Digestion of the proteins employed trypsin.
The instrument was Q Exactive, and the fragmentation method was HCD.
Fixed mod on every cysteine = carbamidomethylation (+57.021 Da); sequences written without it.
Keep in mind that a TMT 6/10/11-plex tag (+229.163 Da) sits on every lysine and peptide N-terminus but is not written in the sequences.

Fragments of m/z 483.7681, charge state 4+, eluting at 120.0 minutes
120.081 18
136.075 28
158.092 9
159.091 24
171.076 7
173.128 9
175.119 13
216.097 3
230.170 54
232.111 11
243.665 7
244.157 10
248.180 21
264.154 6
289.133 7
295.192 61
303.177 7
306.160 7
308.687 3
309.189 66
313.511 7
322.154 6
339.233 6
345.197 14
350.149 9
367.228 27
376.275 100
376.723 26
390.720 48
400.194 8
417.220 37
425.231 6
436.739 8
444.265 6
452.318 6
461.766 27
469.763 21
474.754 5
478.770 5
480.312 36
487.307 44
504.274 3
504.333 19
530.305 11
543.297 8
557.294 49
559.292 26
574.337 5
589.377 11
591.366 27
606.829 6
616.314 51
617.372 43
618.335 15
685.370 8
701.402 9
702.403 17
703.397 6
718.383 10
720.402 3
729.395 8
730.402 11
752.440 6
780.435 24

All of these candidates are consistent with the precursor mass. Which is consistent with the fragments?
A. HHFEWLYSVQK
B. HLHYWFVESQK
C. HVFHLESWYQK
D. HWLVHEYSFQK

HLHYWFVESQK (B).

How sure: secure
Annotation: 376.275: y1+; 504.333: y2+; 591.366: y3+; 720.402: y4+; 367.228: b1+; 480.312: b2+; 617.372: b3+; 309.189: b3++; 780.435: b4+; 390.720: b4++; 557.294: b6++; 606.829: b7++; 487.307: y2-NH3+; 244.157: y2-NH3++; 574.337: y3-NH3+; 702.403: y4-H2O+; 474.754: b5-H2O++; 339.233: a1+; 452.318: a2+; 589.377: a3+; 752.440: a4+; 216.097: int SQ; 322.154: int YW-CO; 350.149: int YW; 120.081: immonium F; 136.075: immonium Y; 159.091: immonium W; 230.170: tag ion